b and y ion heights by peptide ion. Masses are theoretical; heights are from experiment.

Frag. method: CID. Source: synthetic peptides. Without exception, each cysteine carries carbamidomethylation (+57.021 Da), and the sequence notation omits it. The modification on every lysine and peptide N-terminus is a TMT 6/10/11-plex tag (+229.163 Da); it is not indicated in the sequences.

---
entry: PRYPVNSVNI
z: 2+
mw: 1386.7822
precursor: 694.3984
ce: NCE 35
masses: [1142.652, 1043.583, 956.552, 905.473, 842.509, 743.440, 742.409, 646.387, 645.357, 628.851, 571.830, 546.288, 531.291, 522.295, 483.324, 478.779, 421.758, 246.145]
heights: [12, 4, 4, 1, 4, 1, 2, 4, 2, 100, 27, 1, 1, 12, 2, 6, 1, 3]
label: ["b(8)", "b(7)", "b(6)", "y(8)", "b(5)", "b(4)", "y(7)", "b(3)", "y(6)", "b(9)(2+)", "b(8)(2+)", "y(5)", "y(9)(2+)", "b(7)(2+)", "b(2)", "b(6)(2+)", "b(5)(2+)", "y(2)"]

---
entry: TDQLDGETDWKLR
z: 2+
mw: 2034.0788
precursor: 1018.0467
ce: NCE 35
masses: [1860.974, 1747.890, 1704.875, 1589.849, 1461.790, 1390.632, 1348.706, 1233.679, 1204.553, 1176.657, 1089.526, 1047.615, 988.478, 946.567, 930.991, 874.449, 859.436, 852.941, 831.540, 802.414, 795.428, 731.399, 687.387, 674.857, 645.461, 617.343, 574.303, 524.311, 446.245, 331.218]
heights: [4, 1, 3, 10, 4, 1, 9, 94, 60, 2, 2, 13, 18, 5, 7, 4, 3, 3, 95, 100, 11, 1, 8, 2, 3, 13, 11, 1, 28, 2]
label: ["b(12)", "b(11)", "y(12)", "y(11)", "y(10)", "b(10)", "y(9)", "y(8)", "b(9)", "y(7)", "b(8)", "y(6)", "b(7)", "y(5)", "b(12)(2+)", "b(11)(2+)", "b(6)", "y(12)(2+)", "y(4)", "b(5)", "y(11)(2+)", "y(10)(2+)", "b(4)", "y(9)(2+)", "y(3)", "y(8)(2+)", "b(3)", "y(6)(2+)", "b(2)", "b(1)"]

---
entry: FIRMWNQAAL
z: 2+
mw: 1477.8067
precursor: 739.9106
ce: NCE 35
masses: [1276.682, 1205.645, 1102.583, 1077.587, 989.499, 963.544, 777.464, 702.357, 674.363, 646.424, 638.845, 603.326, 539.297, 495.253, 490.323, 482.275, 377.239]
heights: [4, 4, 6, 5, 5, 5, 2, 2, 83, 3, 100, 54, 7, 2, 5, 3, 4]
label: ["b(8)", "b(7)", "y(9)", "b(6)", "y(8)", "b(5)", "b(4)", "y(6)", "b(9)(2+)", "b(3)", "b(8)(2+)", "b(7)(2+)", "b(6)(2+)", "y(8)(2+)", "b(2)", "b(5)(2+)", "b(1)"]

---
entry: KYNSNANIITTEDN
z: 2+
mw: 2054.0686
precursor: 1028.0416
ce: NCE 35
masses: [1577.905, 1476.858, 1363.773, 1250.689, 1136.646, 1065.609, 962.015, 951.566, 919.437, 904.501, 864.534, 839.980, 805.394, 789.456, 750.491, 738.932, 692.310, 682.390, 625.848, 587.428, 579.226]
heights: [4, 21, 22, 9, 7, 5, 100, 2, 1, 23, 4, 7, 1, 22, 3, 68, 3, 62, 34, 5, 3]
label: ["b(10)", "b(9)", "b(8)", "b(7)", "b(6)", "b(5)", "b(13)(2+)", "b(4)", "y(8)", "b(12)(2+)", "b(3)", "b(11)(2+)", "y(7)", "b(10)(2+)", "b(2)", "b(9)(2+)", "y(6)", "b(8)(2+)", "b(7)(2+)", "b(1)", "y(5)"]